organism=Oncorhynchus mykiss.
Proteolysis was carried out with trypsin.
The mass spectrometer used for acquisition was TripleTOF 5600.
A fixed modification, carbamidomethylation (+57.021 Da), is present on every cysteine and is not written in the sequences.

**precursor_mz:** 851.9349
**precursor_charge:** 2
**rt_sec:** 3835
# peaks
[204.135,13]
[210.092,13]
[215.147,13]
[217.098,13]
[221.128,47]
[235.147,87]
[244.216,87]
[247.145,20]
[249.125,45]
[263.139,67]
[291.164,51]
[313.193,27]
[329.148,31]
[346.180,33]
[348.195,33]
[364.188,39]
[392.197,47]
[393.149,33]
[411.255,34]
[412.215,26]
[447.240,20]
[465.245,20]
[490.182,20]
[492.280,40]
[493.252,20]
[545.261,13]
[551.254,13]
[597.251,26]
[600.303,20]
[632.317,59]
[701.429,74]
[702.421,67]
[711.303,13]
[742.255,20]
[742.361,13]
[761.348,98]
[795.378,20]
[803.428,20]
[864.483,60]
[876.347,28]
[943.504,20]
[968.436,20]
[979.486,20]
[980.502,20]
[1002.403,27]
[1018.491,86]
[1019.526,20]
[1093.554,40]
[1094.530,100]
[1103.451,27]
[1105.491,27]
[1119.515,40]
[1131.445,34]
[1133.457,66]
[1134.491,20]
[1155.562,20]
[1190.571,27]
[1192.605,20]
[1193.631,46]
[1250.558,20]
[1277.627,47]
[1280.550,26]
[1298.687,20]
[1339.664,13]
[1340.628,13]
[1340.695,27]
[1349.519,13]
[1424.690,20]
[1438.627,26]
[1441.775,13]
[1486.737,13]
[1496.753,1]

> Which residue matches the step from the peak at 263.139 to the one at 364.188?
The spacing of 101.049 matches threonine (T), whose residue mass is 101.048.

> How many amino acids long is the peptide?
15 residues.

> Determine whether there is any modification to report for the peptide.
Modifications to report: none.

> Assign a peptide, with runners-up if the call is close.
- YVTFVNDYPLTVSGK 0.99

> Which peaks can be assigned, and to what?
235.147,a2
701.429,y7
263.139,b2
864.483,y8
291.164,y3
1093.554,y10
364.188,b3
346.180,b3-H2O
348.195,int. VTF
329.148,int. VND
493.252,b4-H2O
1192.605,y11
204.135,y2

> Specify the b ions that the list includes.
b2 and b3.